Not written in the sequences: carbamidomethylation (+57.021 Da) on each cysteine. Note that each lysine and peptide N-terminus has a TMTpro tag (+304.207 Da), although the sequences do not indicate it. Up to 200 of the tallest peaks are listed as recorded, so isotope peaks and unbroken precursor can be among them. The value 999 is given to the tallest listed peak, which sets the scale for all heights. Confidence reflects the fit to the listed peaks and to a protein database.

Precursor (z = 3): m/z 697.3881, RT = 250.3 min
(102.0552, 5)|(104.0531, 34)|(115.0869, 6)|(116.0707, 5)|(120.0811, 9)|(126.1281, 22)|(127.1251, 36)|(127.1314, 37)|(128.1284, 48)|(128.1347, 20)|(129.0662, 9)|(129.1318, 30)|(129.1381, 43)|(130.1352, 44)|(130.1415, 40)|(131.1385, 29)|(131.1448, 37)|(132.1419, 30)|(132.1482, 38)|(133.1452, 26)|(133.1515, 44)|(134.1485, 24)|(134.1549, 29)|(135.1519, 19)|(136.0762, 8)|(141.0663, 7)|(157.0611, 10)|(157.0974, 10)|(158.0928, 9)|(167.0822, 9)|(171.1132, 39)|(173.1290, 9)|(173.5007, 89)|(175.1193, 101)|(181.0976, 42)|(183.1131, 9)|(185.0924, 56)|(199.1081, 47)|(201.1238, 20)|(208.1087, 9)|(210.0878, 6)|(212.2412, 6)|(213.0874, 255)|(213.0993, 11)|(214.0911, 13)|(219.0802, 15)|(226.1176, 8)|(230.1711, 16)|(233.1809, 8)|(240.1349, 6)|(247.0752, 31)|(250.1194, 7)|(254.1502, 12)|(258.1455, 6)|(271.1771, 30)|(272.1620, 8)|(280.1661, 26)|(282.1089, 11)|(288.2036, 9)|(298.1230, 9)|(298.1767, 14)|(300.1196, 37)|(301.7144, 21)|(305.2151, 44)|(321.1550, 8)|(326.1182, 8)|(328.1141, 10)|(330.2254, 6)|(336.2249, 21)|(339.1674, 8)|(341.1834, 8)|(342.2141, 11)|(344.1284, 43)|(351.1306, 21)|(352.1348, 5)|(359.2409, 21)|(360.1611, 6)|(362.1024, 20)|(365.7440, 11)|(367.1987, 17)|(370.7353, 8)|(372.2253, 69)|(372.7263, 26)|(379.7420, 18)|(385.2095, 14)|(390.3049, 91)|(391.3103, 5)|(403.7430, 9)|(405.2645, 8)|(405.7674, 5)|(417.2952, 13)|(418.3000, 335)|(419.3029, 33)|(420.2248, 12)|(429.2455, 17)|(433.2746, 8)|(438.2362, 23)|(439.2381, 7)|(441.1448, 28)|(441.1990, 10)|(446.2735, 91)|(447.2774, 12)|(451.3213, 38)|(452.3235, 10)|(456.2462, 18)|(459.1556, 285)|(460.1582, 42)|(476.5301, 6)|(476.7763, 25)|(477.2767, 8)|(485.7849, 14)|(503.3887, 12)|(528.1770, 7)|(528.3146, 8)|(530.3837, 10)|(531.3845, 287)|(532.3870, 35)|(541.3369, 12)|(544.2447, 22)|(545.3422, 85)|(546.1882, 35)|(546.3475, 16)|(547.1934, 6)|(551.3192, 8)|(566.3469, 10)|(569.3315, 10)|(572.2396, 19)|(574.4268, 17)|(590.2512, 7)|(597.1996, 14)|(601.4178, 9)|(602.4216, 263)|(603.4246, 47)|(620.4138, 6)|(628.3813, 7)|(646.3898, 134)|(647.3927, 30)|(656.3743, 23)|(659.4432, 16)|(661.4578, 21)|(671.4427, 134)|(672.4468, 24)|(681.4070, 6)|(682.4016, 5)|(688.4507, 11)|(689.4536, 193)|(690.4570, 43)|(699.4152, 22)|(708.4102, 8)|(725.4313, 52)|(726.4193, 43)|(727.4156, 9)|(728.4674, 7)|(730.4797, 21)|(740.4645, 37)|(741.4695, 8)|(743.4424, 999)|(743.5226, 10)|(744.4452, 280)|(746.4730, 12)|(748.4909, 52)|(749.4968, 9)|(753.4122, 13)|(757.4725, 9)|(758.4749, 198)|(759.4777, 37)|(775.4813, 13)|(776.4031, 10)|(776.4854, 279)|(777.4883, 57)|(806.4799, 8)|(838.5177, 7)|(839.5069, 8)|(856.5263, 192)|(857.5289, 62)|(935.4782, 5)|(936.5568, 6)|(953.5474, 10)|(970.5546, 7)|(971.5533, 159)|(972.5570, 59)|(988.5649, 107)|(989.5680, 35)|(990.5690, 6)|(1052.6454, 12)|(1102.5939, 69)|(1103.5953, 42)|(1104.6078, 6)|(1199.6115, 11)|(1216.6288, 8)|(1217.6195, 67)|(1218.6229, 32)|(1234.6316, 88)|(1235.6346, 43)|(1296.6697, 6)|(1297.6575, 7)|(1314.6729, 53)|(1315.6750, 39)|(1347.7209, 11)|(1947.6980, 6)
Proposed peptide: IIASSPDMDLPTVSALR (firm)
Elemental formula: C85[13C]7H157N21[15N]2O29S
Error: +0.5 ppm
Intensity explained: 87%
Bonds covered: 16 of 16
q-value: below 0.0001
Protein match: Pyrroline-5-carboxylate reductase 2 (Pycr2, Q922Q4)
Position in protein: 30-46
Species: Mus musculus
Explained peaks: 104.0531: Imm-M | 126.1281: reporter ion | 127.1251: reporter ion | 127.1314: reporter ion | 128.1284: reporter ion | 128.1347: reporter ion | 129.1318: reporter ion | 129.1381: reporter ion | 130.1352: reporter ion | 130.1415: reporter ion | 131.1385: reporter ion | 131.1448: reporter ion | 132.1419: reporter ion | 132.1482: reporter ion | 133.1452: reporter ion | 133.1515: reporter ion | 134.1485: reporter ion | 134.1549: reporter ion | 135.1519: reporter ion | 157.0974: int. SP-CO | 158.0928: y1-NH3 | 167.0822: int. SP-H2O | 171.1132: int. PT-CO | 173.1290: int. TV-CO | 175.1193: y1 | 181.0976: int. PT-H2O | 183.1131: int. TV-H2O | 185.0924: int. SP | 199.1081: int. PT | 201.1238: int. TV | 213.0874: int. PD | 214.0911: int. PD iso1 | 219.0802: int. DM-CO | 240.1349: int. VSA-H2O | 247.0752: int. DM | 254.1502: int. IAS-H2O | 258.1455: int. VSA | 271.1771: y2-NH3 | 272.1620: int. IAS | 280.1661: int. PTV-H2O | 282.1089: int. SPD-H2O | 288.2036: y2 | 298.1767: int. PTV | 300.1196: int. SPD | 305.2151: cleaved tag | 342.2141: y3-NH3 | 344.1284: int. PDM | 359.2409: y3 | 360.1611: int. MDL | 362.1024: int. DMD | 372.2253: y7²⁺ | 372.7263: y7²⁺ iso1 | 385.2095: int. PTVS | 390.3049: a1 | 391.3103: a1 iso1 | 418.3000: b1 | 419.3029: b1 iso1 | 429.2455: y4-NH3 | 446.2735: y4 | 447.2774: y4 iso1 | 456.2462: int. PTVSA | 459.1556: int. PDMD | 460.1582: int. PDMD iso1 | 503.3887: a2 | 528.3146: y5-NH3 | 531.3845: b2 | 532.3870: b2 iso1 | 545.3422: y5 | 546.3475: y5 iso1 | 569.3315: int. PTVSAL | 572.2396: int. PDMDL | 574.4268: a3 | 602.4216: b3 | 603.4246: b3 iso1 | 628.3813: y6-H2O | 646.3898: y6 | 647.3927: y6 iso1 | 661.4578: a4 | 671.4427: b4-H2O | 672.4468: b4-H2O iso1 | 689.4536: b4 | 690.4570: b4 iso1 | 725.4313: y7-H2O | 726.4193: y7-NH3 | 743.4424: y7 | 744.4452: y7 iso1 | 748.4909: a5 | 749.4968: a5 iso1 | 758.4749: b5-H2O | 759.4777: b5-H2O iso1 | 776.4854: b5 | 777.4883: b5 iso1 | 838.5177: y8-H2O | 839.5069: y8-NH3 | 856.5263: y8 | 857.5289: y8 iso1 | 953.5474: y9-H2O | 970.5546: b7-H2O | 971.5533: y9 | 972.5570: y9 iso1 | 988.5649: b7 | 989.5680: b7 iso1 | 990.5690: b7 iso2 | 1102.5939: y10 | 1103.5953: y10 iso1 | 1104.6078: y10 iso2 | 1199.6115: y11-H2O | 1216.6288: b9-H2O | 1217.6195: y11 | 1218.6229: y11 iso1 | 1234.6316: b9 | 1235.6346: b9 iso1 | 1296.6697: y12-H2O | 1297.6575: y12-NH3 | 1314.6729: y12 | 1315.6750: y12 iso1 | 1347.7209: b10

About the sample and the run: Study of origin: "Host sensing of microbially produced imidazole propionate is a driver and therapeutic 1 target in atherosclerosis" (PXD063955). The sample under study is from Mus musculus. For digestion, trypsin was used. Fragment spectra were generated by HCD and measured on Orbitrap Fusion.